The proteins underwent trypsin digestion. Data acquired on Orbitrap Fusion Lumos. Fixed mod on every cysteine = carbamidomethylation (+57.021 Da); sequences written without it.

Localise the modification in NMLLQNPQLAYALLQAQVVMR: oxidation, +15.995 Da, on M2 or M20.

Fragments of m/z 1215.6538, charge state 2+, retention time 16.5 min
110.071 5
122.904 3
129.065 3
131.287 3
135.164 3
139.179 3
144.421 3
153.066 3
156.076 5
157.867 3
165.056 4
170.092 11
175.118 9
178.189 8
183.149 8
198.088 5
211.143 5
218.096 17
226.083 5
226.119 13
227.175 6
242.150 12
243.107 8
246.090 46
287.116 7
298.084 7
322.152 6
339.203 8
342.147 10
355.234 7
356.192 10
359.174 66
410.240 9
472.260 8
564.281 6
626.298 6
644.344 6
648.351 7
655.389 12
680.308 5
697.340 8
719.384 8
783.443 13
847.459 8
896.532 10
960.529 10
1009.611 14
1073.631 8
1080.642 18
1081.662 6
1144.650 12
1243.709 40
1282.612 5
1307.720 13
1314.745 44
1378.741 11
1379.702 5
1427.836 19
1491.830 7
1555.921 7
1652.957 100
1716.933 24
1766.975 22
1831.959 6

The ions b2 at 246.090, b3 at 359.174 and y15 at 1716.933 fit M20 and not M2. Assigned site M20: NMLLQNPQLAYALLQAQVVM(+15.99)R.

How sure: 0.99
Marked peaks:
- y1, 175.118
- a2, 218.096
- b2, 246.090
- y2, 322.152
- int PQL, 339.203
- b3-NH3, 342.147
- int LLQ, 355.234
- int LQN, 356.192
- b3, 359.174
- int PQLA, 410.240
- b4, 472.260
- int PQLAYA, 644.344
- y5, 648.351
- y6-CH4SO, 655.389
- b6-NH3, 697.340
- y6, 719.384
- y7-CH4SO, 783.443
- y7, 847.459
- y8-CH4SO, 896.532
- y8, 960.529
- y9-CH4SO, 1009.611
- y9, 1073.631
- y10, 1144.650
- y11-CH4SO, 1243.709
- y11, 1307.720
- y12-CH4SO, 1314.745
- y12, 1378.741
- y13-CH4SO, 1427.836
- y13, 1491.830
- y15-CH4SO, 1652.957
- y15, 1716.933